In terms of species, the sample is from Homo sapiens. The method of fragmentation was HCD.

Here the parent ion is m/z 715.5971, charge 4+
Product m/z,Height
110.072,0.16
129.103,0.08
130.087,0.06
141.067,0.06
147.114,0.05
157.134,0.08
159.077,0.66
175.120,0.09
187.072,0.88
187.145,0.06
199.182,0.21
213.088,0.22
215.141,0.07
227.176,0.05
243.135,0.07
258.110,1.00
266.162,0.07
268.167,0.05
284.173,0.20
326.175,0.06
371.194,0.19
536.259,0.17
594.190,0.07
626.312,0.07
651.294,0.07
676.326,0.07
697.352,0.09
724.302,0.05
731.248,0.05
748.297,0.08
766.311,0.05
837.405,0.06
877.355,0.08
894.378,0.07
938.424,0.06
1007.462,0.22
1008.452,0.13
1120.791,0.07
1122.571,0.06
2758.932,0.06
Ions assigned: y1 147.11; y2 284.17; y4 536.26; y5 651.29; y6 766.31; y7 894.38; y8 1007.46; b2 187.07; b3 258.11; b4 371.19; y1-H2O 129.10; y1-NH3 130.09; y2-H2O 266.16; y6-H2O 748.30; y7-NH3 877.36; a2 159.08; int IT-CO 187.15; int LL-CO 199.18; int IT 215.14; int LL 227.18; int LE 243.14; immonium H 110.07
Best candidate: DAALLEM(ox)ENNHTVAITILQDDHDHK - 90%
PTMs: oxidation on M7 | Chemical formula: C120H191N35O44S | Monoisotopic mass: 2858.3505 Da | Precursor mass error: +3.1 ppm | Share of listed intensity explained: 76% | Bonds covered: 10 of 24 | Neutral mass: 2858.359 Da